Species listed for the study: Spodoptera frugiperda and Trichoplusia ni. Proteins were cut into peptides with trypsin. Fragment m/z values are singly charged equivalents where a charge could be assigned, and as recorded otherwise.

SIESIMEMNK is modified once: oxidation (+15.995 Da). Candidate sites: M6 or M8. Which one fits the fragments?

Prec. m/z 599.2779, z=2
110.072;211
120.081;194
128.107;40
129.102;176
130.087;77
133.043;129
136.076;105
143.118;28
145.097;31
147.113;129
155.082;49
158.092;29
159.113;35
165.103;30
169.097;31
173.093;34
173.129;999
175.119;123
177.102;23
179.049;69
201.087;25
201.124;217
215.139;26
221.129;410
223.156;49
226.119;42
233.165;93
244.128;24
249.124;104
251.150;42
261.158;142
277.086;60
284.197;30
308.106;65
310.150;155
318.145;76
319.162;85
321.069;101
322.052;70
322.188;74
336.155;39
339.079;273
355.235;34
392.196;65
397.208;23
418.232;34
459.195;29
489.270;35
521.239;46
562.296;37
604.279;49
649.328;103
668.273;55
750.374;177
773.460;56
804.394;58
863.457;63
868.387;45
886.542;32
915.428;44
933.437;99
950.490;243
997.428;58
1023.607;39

y3 at 392.196 and y4 at 521.239 can be matched with the modification on M6, but not with it on M8. The modification is on M6: SIESIM(+15.99)EMNK.

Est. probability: 99%
Peak labels: 173.13 = a2 | 201.12 = b2 | 129.10 = y1-H2O | 261.16 = y2 | 147.11 = y1 | 933.44 = y8-CH4SO | 130.09 = y1-NH3 | 392.20 = y3 | 997.43 = y8 | 804.39 = y7-CH4SO | 668.27 = y5 | 604.28 = y5-CH4SO | 521.24 = y4 | 868.39 = y7 | 244.13 = y2-NH3